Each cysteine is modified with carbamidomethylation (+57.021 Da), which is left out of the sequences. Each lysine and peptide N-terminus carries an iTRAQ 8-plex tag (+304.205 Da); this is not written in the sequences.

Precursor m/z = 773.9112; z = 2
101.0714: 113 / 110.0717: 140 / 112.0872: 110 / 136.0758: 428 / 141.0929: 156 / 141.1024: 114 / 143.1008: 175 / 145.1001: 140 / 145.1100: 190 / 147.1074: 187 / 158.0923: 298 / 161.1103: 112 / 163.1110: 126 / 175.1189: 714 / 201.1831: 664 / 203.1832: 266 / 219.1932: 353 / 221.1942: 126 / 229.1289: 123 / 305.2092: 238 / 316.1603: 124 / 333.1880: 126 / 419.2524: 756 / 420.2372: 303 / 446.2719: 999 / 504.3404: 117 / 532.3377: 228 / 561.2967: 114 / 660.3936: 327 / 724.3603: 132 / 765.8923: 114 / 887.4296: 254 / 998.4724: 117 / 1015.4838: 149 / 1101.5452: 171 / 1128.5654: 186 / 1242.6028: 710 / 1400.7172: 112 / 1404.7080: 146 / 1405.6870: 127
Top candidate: NLQYYDLSAR
Confidence: 0.99
Other candidates: none
Mass error: -1.0 ppm
Cleavages seen: 8 of 9
Order not shown by the fragments: S8-A9
Annotated peaks:
175.1189,y1
333.1880,y3
446.2719,y4
561.2967,y5
724.3603,y6
887.4296,y7
1015.4838,y8
1128.5654,y9
419.2524,b1
532.3377,b2
660.3936,b3
1101.5452,b6
158.0923,y1-17
229.1289,y2-17
316.1603,y3-17
504.3404,a2
101.0714,immonium Q
112.0872,immonium R-17
136.0758,immonium Y
305.2092,tag ion

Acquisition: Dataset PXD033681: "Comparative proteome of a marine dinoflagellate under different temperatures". Species of origin: Prorocentrum donghaiense. Conditions of this sample: material: cells; medium: K medium in filtered seawater (30 psu); itraq mix: 19, 22, 25 and 28 °C, two biological replicates each. Proteolysis: trypsin. Fragmentation: HCD; instrument: Q Exactive.